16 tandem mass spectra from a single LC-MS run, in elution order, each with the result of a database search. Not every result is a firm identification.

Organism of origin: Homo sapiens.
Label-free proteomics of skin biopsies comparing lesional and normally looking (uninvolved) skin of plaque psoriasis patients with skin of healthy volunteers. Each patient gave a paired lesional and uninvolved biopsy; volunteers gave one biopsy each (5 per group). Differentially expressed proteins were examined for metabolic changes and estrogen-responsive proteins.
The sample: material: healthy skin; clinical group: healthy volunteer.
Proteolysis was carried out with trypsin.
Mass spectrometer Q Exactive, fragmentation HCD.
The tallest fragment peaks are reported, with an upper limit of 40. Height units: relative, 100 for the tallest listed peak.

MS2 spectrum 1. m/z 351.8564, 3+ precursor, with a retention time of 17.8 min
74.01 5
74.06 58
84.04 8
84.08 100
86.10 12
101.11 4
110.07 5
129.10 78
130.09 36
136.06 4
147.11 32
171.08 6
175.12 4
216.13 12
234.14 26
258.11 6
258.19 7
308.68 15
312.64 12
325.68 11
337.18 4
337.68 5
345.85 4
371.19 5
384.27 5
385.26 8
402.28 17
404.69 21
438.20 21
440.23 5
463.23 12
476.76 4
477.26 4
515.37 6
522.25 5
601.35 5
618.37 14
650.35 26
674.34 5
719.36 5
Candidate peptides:
- KTLN[Deamidated]AGAYSK (unlikely)
Matched peaks:
147.11,y1
74.06,y1(2+)
234.14,y2
463.23,y9(2+)
129.10,y1-H2O
130.09,y1-NH3
216.13,y2-H2O
101.11,a1
345.85,p-H2O(3+)
84.08,imm K-NH3
86.10,imm L/I

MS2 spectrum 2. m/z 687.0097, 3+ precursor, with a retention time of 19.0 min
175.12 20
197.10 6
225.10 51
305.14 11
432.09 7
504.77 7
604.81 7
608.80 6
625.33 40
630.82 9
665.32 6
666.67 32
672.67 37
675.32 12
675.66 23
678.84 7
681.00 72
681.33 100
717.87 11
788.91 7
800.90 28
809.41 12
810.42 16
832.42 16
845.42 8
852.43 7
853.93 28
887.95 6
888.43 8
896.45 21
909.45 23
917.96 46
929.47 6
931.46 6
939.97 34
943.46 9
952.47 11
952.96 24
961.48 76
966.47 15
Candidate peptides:
- HSQSGQGQSTQTGSRVTR[Deamidated]R (possible)
- HSQSGQGQSTQTGSR[Deamidated]VTRR (unlikely)
- HSQSGQGQSTQ[Deamidated]TGSRVTRR (unlikely)
Matched peaks, taking the likeliest candidate:
175.12,y1
625.33,y11(2+)
717.87,y13(2+)
810.42,y15(2+)
853.93,y16(2+)
917.96,y17(2+)
961.48,y18(2+)
225.10,b2
845.42,y16-NH3(2+)
909.45,y17-NH3(2+)
952.47,y18-H2O(2+)
952.96,y18-NH3(2+)
197.10,a2
681.00,p-H2O(3+)
681.33,p-NH3(3+)

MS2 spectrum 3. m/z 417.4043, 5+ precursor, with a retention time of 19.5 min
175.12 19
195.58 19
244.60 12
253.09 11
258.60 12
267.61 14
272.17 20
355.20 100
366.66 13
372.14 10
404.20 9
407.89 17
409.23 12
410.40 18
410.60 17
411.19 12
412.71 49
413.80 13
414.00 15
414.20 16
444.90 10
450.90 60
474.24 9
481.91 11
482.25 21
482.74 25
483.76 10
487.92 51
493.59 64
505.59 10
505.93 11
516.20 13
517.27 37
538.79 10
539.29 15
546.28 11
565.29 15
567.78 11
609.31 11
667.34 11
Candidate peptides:
- N[Deamidated]HHGSAQEQLRDGSRHPR (probable)
Matched peaks:
175.12,y1
272.17,y2
409.23,y3
355.20,y6(2+)
412.71,y7(2+)
407.89,y10(3+)
450.90,y11(3+)
493.59,y12(3+)
517.27,y13(3+)
546.28,y14(3+)
565.29,y15(3+)
253.09,b2
195.58,b3(2+)
267.61,b5(2+)
404.20,y7-NH3(2+)
482.25,y8-NH3(2+)
538.79,y9-NH3(2+)
667.34,y11-NH3(2+)
372.14,b3-H2O
516.20,b5-H2O
258.60,b5-H2O(2+)
413.80,p-H2O(5+)
414.00,p-NH3(5+)
414.20,p-NH3(5+)+i

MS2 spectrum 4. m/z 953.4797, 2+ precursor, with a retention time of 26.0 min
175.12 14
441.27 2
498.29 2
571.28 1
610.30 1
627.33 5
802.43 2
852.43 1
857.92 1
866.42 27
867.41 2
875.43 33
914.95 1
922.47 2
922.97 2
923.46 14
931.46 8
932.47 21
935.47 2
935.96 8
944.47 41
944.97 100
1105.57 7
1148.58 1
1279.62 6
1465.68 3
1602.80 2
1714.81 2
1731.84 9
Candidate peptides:
- RGARGEP[Oxidation]GPTGLP[Oxidation]GPP[Oxidation]GER (unlikely)
- RGARGEPGP[Oxidation]TGLP[Oxidation]GPP[Oxidation]GER (unlikely)
Matched peaks, taking the likeliest candidate:
175.12,y1
571.28,y5
1279.62,y13
1465.68,y15
875.43,y18(2+)
441.27,b4
498.29,b5
627.33,b6
1602.80,b17
1731.84,b18
866.42,b18(2+)
610.30,b6-NH3
1148.58,b12-NH3
1714.81,b18-NH3
944.47,p-H2O(2+)
944.97,p-NH3(2+)

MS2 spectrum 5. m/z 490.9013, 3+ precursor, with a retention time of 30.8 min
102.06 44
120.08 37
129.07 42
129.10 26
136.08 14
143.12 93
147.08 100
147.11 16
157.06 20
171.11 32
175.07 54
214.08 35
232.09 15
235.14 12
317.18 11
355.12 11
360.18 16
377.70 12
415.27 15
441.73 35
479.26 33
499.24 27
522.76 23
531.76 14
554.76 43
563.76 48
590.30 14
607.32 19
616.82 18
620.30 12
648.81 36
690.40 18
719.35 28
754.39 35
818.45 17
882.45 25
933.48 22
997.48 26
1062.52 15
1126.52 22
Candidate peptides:
- SSGIEN[Deamidated]GAFQGM[Oxidation]KK (confident)
Matched peaks:
147.11,y1
479.26,y4
607.32,y5
754.39,y6
377.70,y6(2+)
882.45,y8
441.73,y8(2+)
997.48,y9
499.24,y9(2+)
1126.52,y10
563.76,y10(2+)
620.30,y11(2+)
648.81,y12(2+)
175.07,b2
232.09,b3
129.10,y1-H2O
415.27,y4-CH4SO
590.30,y5-NH3
690.40,y6-CH4SO
818.45,y8-CH4SO
933.48,y9-CH4SO
1062.52,y10-CH4SO
531.76,y10-CH4SO(2+)
554.76,y10-H2O(2+)
616.82,y12-CH4SO(2+)
157.06,b2-H2O
214.08,b3-H2O
147.08,a2
129.07,internal-GA
143.12,internal-GI-CO
171.11,internal-GI
102.06,imm E
120.08,imm F

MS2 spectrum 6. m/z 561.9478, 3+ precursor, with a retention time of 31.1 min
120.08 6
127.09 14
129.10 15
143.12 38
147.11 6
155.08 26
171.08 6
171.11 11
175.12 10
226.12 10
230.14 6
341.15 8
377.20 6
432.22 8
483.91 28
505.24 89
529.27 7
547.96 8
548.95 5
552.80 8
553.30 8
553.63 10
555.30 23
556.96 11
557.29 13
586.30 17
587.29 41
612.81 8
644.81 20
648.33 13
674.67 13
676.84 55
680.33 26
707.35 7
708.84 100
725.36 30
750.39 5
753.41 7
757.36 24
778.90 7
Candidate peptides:
- GLPGADGRAGVM[Oxidation]GPP[Oxidation]GSR (likely)
Matched peaks:
175.12,y1
432.22,y4
529.27,y5
586.30,y6
587.29,y12(2+)
644.81,y13(2+)
680.33,y14(2+)
708.84,y15(2+)
757.36,y16(2+)
505.24,y16(3+)
171.11,b2
555.30,y12-CH4SO(2+)
612.81,y13-CH4SO(2+)
648.33,y14-CH4SO(2+)
676.84,y15-CH4SO(2+)
725.36,y16-CH4SO(2+)
707.35,b8-NH3
143.12,a2
127.09,internal-PG-CO
155.08,internal-PG
171.08,internal-P[Oxidation]G
226.12,internal-PGA
341.15,internal-PGAD

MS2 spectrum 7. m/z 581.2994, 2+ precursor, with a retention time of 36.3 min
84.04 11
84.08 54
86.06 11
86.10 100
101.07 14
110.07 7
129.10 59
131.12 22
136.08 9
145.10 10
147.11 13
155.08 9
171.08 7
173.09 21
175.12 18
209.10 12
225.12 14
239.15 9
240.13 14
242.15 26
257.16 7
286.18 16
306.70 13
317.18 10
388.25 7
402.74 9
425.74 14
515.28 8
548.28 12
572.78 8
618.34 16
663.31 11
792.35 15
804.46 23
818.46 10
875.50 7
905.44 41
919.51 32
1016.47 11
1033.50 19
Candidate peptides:
- KQLQ[Deamidated]DEMLR (confident)
Matched peaks:
175.12,y1
548.28,y4
663.31,y5
792.35,y6
905.44,y7
1033.50,y8
257.16,b2
1016.47,y8-NH3
239.15,b2-H2O
240.13,b2-NH3
572.78,p-NH3(2+)
84.04,imm E-H2O
84.08,imm K-NH3
86.10,imm L/I
101.07,imm Q

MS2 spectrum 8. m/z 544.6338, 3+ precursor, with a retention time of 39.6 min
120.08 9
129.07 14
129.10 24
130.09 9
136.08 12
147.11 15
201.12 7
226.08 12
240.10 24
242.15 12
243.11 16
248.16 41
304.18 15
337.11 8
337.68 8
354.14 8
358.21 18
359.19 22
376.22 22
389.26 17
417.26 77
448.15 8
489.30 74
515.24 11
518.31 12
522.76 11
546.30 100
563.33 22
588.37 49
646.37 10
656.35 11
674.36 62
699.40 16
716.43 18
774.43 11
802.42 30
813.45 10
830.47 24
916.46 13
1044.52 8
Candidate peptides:
- RFLEQQNQVLQTK (confident)
Matched peaks:
147.11,y1
248.16,y2
376.22,y3
489.30,y4
588.37,y5
716.43,y6
830.47,y7
304.18,b2
417.26,b3
546.30,b4
674.36,b5
337.68,b5(2+)
802.42,b6
916.46,b7
1044.52,b8
522.76,b8(2+)
129.10,y1-H2O
130.09,y1-NH3
358.21,y3-H2O
359.19,y3-NH3
699.40,y6-NH3
813.45,y7-NH3
656.35,b5-H2O
389.26,a3
518.31,a4
646.37,a5
774.43,a6
242.15,internal-LQ
243.11,internal-QN
120.08,imm F

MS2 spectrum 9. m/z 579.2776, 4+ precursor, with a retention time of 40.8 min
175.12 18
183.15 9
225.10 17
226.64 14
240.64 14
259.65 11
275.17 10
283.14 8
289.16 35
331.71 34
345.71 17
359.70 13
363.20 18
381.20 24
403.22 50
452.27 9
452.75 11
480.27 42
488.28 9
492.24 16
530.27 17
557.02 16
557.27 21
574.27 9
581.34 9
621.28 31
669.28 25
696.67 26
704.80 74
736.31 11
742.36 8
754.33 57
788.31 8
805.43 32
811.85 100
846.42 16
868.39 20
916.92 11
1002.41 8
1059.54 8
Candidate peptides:
- SHRVPLDVACARGCLDEETSR (probable)
Matched peaks:
175.12,y1
363.20,y3
492.24,y4
621.28,y5
736.31,y6
225.10,b2
381.20,b3
480.27,b4
240.64,b4(2+)
289.16,b5(2+)
345.71,b6(2+)
805.43,b7
403.22,b7(2+)
452.75,b8(2+)
452.27,a4

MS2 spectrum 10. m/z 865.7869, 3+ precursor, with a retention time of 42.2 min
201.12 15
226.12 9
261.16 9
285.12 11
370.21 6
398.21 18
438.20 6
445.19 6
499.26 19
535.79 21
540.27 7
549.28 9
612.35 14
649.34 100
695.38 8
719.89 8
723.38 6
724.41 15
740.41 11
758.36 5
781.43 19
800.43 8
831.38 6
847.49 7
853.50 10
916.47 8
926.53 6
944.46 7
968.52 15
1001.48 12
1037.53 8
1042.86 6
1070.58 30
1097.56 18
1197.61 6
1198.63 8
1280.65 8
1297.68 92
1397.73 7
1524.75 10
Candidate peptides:
- GERGYPGNIGPVGAAGAPGPHGPVGPAGK via the M+1 peak (possible)
Matched peaks:
1070.58,y12
535.79,y12(2+)
1198.63,y14
1397.73,y17
831.38,b8
944.46,b9
1001.48,b10
1197.61,b12
1524.75,b17

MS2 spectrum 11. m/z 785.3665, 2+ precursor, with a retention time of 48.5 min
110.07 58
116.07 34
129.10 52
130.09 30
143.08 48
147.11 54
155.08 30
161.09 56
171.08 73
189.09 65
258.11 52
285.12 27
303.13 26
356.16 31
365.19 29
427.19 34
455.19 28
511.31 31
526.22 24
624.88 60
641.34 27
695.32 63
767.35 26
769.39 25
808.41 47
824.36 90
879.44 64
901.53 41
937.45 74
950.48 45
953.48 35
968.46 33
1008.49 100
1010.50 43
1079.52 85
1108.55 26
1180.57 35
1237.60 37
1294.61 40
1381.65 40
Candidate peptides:
- STSGGTAALGC[Glutathione]LVK (probable)
Matched peaks:
147.11,y1
767.35,y4
824.36,y5
937.45,y6
1008.49,y7
1079.52,y8
1180.57,y9
1237.60,y10
1294.61,y11
1381.65,y12
189.09,b2
129.10,y1-H2O
130.09,y1-NH3
171.08,b2-H2O
258.11,b3-H2O
161.09,a2
143.08,internal-AA
303.13,internal-TSGG

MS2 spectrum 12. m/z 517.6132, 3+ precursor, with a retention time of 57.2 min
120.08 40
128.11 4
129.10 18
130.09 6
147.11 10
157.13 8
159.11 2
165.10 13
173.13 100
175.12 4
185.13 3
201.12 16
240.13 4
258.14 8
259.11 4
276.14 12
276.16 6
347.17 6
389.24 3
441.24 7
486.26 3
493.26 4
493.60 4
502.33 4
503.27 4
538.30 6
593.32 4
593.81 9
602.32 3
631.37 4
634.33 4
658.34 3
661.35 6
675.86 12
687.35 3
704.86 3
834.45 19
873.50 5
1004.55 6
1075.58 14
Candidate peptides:
- SLFQAMNKELIEK (confident)
Matched peaks:
147.11,y1
276.16,y2
389.24,y3
502.33,y4
631.37,y5
873.50,y7
1004.55,y8
1075.58,y9
538.30,y9(2+)
602.32,y10(2+)
675.86,y11(2+)
201.12,b2
129.10,y1-H2O
130.09,y1-NH3
258.14,y2-H2O
593.32,y10-H2O(2+)
593.81,y10-NH3(2+)
173.13,a2
276.14,internal-FQ
347.17,internal-FQA
120.08,imm F

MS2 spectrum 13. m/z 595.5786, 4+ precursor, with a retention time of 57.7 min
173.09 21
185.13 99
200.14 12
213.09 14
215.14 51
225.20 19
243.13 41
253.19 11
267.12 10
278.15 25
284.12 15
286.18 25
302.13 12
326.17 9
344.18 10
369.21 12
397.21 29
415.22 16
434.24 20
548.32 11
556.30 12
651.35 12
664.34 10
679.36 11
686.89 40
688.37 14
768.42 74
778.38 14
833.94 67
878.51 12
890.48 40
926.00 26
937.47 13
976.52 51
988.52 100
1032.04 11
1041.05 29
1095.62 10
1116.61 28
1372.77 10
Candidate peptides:
- LALETALMYGAKKPLNTEGVMK via the M+1 peak (confident)
Matched peaks:
278.15,y2
434.24,y4
664.34,y6
778.38,y7
988.52,y9
1116.61,y10
1372.77,y13
686.89,y13(2+)
768.42,y14(2+)
833.94,y15(2+)
556.30,y15(3+)
890.48,y16(2+)
926.00,y17(2+)
976.52,y18(2+)
651.35,y18(3+)
1041.05,y19(2+)
185.13,b2
1032.04,y19-H2O(2+)
173.09,internal-TA
200.14,internal-AK
215.14,internal-LE-CO
243.13,internal-LE
284.12,internal-ETA-H2O
286.18,internal-TAL
302.13,internal-ETA
326.17,internal-LET-H2O
344.18,internal-LET
415.22,internal-ALET

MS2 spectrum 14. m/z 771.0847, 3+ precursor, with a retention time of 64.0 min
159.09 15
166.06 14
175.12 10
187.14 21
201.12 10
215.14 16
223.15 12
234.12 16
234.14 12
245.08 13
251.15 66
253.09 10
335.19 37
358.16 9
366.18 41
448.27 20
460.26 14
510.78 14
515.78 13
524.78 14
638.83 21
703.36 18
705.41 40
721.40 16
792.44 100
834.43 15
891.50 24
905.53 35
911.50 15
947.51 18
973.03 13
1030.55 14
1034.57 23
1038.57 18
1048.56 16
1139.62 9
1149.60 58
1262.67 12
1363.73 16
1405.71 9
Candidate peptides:
- LHDPKGWITIDEISGSIITSK via the M+1 peak (confident)
Matched peaks:
234.14,y2
335.19,y3
448.27,y4
705.41,y7
792.44,y8
905.53,y9
1034.57,y10
1149.60,y11
1262.67,y12
1363.73,y13
973.03,y18(2+)
1030.55,y19(2+)
251.15,b2
366.18,b3
834.43,b7
947.51,b8
1048.56,b9
524.78,b9(2+)
638.83,b11(2+)
1405.71,b12
703.36,b12(2+)
515.78,b9-H2O(2+)
223.15,a2
187.14,internal-IT-CO
201.12,internal-IS
215.14,internal-IT
245.08,internal-DE
253.09,internal-HD
358.16,internal-IDE
159.09,imm W

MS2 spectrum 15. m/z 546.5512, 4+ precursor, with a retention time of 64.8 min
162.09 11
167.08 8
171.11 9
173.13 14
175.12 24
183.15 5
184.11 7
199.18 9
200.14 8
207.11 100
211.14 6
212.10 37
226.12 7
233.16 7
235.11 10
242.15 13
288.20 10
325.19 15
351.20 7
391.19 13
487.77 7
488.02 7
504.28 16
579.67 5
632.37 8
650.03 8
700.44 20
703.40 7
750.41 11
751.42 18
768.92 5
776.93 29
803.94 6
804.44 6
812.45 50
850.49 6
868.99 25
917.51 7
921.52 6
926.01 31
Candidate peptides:
- SFPNLAFIRLNYNKLTDR via the M+1 peak (confident)
Matched peaks:
175.12,y1
391.19,y3
504.28,y4
632.37,y5
703.40,y11(2+)
776.93,y12(2+)
812.45,y13(2+)
868.99,y14(2+)
579.67,y14(3+)
926.01,y15(2+)
650.03,y16(3+)
487.77,y16(4+)
235.11,b2
803.94,y13-NH3(2+)
917.51,y15-NH3(2+)
207.11,a2
184.11,internal-PN-CO
212.10,internal-PN
325.19,internal-PNL
488.02,y16(4+)+i
804.44,y13-NH3(2+)+i

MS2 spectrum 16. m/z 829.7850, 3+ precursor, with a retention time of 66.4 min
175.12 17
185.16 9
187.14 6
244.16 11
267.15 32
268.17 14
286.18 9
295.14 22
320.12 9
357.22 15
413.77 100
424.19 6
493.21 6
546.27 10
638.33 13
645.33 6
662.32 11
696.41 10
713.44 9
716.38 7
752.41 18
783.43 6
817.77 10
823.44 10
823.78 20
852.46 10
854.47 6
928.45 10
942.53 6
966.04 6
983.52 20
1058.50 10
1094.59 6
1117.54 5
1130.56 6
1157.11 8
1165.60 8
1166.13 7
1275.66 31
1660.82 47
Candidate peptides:
- AAREELLAEFGSGTLDLPALTRR via the M+1 peak (probable)
Matched peaks:
175.12,y1
713.44,y6
357.22,y6(2+)
413.77,y7(2+)
752.41,y14(2+)
852.46,y16(2+)
1094.59,y20(2+)
783.43,b7
854.47,b8
983.52,b9
1130.56,b10
1660.82,b16
696.41,y6-NH3
823.44,p-H2O(3+)
823.78,p-NH3(3+)
268.17,internal-ALT-H2O
286.18,internal-ALT